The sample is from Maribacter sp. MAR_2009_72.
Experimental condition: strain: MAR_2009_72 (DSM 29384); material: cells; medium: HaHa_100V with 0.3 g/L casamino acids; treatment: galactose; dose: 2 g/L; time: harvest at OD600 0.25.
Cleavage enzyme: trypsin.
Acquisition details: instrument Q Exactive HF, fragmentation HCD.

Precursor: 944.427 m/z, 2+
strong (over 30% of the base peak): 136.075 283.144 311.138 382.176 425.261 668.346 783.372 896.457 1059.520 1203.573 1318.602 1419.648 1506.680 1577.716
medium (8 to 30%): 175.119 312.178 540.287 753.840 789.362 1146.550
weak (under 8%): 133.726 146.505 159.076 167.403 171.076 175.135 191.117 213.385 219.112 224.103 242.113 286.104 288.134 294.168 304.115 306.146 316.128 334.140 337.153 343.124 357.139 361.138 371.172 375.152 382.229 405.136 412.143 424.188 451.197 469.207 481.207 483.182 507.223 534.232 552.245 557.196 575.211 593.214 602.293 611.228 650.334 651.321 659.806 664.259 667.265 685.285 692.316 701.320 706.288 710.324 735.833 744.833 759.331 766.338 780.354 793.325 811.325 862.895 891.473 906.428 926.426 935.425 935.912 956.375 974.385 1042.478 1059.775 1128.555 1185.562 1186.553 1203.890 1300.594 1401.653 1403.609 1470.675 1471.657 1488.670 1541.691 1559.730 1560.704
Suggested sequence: YFASTDGSYIDQDIHR
Est. probability: 0.99
Molecular formula: C83H118N22O29 | Calculated mass: 1886.8435 Da | Bonds covered: 15 of 15 | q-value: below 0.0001 | Residues whose order the peaks leave open: none
Fragment ions:
| m/z | ion |
|---|---|
| 136.075 | imm(Y) |
| 159.076 | internal AS |
| 175.119 | y1 |
| 191.117 | internal FA-CO |
| 219.112 | internal FA |
| 283.144 | a2 |
| 286.104 | internal STD-H2O |
| 288.134 | internal FAS-H2O |
| 294.168 | y2-H2O |
| 304.115 | internal STD |
| 306.146 | internal FAS |
| 311.138 | b2 |
| 312.178 | y2 |
| 361.138 | internal STDG |
| 375.152 | internal ASTD |
| 382.176 | b3 |
| 425.261 | y3 |
| 451.197 | b4-H2O |
| 469.207 | b4 |
| 540.287 | y4 |
| 552.245 | b5-H2O |
| 602.293 | y10²⁺ |
| 650.334 | y5-H2O |
| 651.321 | y5-NH3 |
| 659.806 | y11²⁺ |
| 667.265 | b6-H2O |
| 668.346 | y5 |
| 685.285 | b6 |
| 701.320 | y12-H2O²⁺ |
| 710.324 | y12²⁺ |
| 744.833 | y13-H2O²⁺ |
| 753.840 | y13²⁺ |
| 780.354 | y14-H2O²⁺ |
| 783.372 | y6 |
| 789.362 | y14²⁺ |
| 811.325 | b8-H2O |
| 862.895 | y15²⁺ |
| 896.457 | y7 |
| 935.425 | precursor-H2O²⁺ |
| 935.912 | precursor-NH3²⁺ |
| 974.385 | b9-H2O |
| 1059.520 | y8 |
| 1146.550 | y9 |
| 1185.562 | y10-H2O |
| 1186.553 | y10-NH3 |
| 1203.573 | y10 |
| 1300.594 | y11-H2O |
| 1318.602 | y11 |
| 1419.648 | y12 |
| 1488.670 | y13-H2O |
| 1506.680 | y13 |
| 1577.716 | y14 |